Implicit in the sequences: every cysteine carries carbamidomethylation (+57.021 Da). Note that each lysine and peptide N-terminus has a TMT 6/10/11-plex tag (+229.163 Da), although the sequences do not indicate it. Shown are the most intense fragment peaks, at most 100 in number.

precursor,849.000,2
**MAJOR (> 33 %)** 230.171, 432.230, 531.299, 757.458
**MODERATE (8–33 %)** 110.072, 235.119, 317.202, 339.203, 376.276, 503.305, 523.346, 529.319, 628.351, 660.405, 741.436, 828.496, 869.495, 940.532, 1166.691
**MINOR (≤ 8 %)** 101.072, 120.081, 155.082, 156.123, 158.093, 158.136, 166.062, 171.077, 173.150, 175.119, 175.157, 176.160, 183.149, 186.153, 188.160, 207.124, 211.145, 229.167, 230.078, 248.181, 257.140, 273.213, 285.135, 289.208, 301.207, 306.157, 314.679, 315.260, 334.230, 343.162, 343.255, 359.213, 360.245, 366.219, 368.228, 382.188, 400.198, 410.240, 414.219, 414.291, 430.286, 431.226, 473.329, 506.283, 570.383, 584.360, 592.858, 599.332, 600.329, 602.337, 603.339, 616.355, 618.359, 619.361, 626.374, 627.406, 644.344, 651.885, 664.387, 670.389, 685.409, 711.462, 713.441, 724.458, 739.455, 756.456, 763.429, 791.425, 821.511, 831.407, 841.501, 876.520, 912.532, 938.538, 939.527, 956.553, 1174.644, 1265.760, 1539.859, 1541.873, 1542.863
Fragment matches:
  432.230 b2
  230.171 tag ion
  757.458 y4
  531.299 b3
  523.346 y2
  376.276 y1
  869.495 b6
  660.405 y3
  741.436 b5
  940.532 b7
  235.119 internal PH
  503.305 a3
  628.351 b4
  110.072 immonium H
  828.496 y5
  317.202 b1
  1166.691 y8
  339.203 internal PIQ
  713.441 a5
  183.149 internal PI-CO
  939.527 y6-NH3
  207.124 internal PH-CO
  841.501 a6
  289.208 a1
  410.240 internal PIQA
  414.219 b2-H2O
  956.553 y6
  101.072 immonium Q
  211.145 internal PI
  382.188 internal PHF
  1265.760 y9
  912.532 a7
  120.081 immonium F
  285.135 internal HF
  1174.644 b9
  306.157 internal APH
  257.140 internal HF-CO
Interpretation: SDVPIQAPHFK 99%
Formula: C73[13C]8H127N17[15N]2O20; Calculated monoisotopic mass: 1695.9714 Da; Explained intensity: 73%; Bond coverage: 10 of 10; Protein: Titin (Ttn, A2ASS6); Location: 32710-32720; Organism: Mus musculus
Further peaks fit a co-eluting peptide: ALDPLHPPGPPK, charge 2, m/z 849.01; its peaks: b2 414.291, y2 473.329, b3 529.319, y3 570.383, b4 626.374, y4 627.406, y5 724.458, b5 739.455, y6 821.511, b6 876.520

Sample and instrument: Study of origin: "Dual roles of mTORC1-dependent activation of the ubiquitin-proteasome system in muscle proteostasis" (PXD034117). The sample was prepared from Mus musculus. Digestion enzyme: trypsin. The measurements were made on Q Exactive HF.